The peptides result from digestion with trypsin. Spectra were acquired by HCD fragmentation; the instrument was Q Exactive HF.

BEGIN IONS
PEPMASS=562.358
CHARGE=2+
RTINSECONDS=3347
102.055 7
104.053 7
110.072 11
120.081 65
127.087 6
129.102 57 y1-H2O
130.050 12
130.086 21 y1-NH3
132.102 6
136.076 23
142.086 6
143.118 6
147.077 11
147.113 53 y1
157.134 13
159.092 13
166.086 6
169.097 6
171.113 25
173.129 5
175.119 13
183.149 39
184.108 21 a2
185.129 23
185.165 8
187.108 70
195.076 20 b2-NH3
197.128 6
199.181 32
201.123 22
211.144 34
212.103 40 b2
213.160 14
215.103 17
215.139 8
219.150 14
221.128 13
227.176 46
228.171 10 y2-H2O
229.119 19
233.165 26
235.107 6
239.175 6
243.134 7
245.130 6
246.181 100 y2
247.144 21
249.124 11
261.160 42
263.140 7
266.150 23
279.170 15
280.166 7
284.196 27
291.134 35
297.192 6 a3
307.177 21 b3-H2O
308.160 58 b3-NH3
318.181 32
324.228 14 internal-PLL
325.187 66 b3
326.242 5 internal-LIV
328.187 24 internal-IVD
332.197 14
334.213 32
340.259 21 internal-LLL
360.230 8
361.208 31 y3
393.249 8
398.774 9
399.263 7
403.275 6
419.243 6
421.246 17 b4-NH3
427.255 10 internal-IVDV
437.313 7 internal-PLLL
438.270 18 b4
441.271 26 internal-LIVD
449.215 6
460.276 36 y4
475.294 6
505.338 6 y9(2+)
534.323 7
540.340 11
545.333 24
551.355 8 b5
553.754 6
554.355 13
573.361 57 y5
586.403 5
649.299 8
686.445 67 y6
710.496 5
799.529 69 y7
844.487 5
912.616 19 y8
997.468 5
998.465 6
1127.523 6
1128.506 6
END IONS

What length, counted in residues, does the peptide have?
Residue count: 10.

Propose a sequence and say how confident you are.
NPLLLIVDVK, very high

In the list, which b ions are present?
b2, b3, b4 and b5.

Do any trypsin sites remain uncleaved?
Missed sites: 0.